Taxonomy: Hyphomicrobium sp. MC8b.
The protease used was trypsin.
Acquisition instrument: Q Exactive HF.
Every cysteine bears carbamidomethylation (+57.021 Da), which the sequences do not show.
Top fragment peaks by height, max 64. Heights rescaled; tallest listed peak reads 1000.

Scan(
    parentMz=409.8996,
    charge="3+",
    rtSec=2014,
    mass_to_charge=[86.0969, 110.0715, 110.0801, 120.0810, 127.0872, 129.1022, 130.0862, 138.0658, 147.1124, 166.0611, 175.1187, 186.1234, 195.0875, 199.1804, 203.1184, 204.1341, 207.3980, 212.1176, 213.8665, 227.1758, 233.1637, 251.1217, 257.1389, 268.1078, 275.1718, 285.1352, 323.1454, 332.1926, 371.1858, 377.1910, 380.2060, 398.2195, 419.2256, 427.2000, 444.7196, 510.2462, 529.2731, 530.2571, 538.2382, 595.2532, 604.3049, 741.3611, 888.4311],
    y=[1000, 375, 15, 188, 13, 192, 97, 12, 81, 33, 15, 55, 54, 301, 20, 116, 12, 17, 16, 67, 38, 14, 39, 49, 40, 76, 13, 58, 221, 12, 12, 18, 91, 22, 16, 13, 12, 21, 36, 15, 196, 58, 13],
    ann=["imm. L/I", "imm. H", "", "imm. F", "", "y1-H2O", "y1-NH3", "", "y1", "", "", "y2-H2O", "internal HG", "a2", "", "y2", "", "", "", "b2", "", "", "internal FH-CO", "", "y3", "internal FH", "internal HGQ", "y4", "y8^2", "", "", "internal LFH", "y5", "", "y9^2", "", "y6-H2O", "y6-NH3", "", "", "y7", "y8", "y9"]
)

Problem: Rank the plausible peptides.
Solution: ILLFHGQSGAGK
Posterior probability: 0.99